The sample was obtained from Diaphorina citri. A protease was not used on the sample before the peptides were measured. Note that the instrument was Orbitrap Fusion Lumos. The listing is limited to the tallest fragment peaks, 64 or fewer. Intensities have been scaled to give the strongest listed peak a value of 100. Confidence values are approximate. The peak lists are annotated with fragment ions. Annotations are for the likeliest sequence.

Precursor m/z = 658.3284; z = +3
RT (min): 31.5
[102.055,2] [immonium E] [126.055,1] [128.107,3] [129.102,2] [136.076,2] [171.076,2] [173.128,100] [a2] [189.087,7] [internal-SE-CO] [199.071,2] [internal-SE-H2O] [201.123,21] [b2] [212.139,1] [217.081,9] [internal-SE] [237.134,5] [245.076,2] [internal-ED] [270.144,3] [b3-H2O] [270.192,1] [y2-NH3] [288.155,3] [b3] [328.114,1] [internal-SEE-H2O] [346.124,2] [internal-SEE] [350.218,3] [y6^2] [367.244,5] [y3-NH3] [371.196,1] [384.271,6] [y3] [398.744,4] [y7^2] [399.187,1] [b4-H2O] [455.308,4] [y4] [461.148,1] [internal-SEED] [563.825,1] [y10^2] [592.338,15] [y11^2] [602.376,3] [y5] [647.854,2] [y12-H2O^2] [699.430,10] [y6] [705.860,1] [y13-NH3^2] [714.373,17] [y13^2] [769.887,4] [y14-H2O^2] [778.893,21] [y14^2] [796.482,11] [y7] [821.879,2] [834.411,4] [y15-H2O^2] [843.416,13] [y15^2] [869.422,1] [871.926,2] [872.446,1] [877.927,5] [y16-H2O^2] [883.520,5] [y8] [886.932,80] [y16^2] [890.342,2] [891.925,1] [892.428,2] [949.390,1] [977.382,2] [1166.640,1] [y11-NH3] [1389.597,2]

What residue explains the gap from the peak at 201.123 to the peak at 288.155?
The separation is 87.032, consistent with serine (S) at residue mass 87.032.

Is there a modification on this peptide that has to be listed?
Yes, it has amidation on the C-terminus.

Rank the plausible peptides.
SLSEEDEGSRSPPFAPRL-[-0.9840]
Match probability: 0.99

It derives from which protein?
PBAN-type neuropeptides-like (LOC103516120, A0A1S4EJX7), residues 146 to 163; the same sequence is also encoded elsewhere (other genes: 1).

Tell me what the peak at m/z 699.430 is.
The peak at m/z 699.430 is y6: the last 6 residues (PFAPRL), charge 1+.

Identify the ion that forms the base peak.
The peak at m/z 173.128 belongs to a2, i.e. the first 2 residues (SL), charge 1+, minus CO.

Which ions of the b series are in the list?
b2 and b3.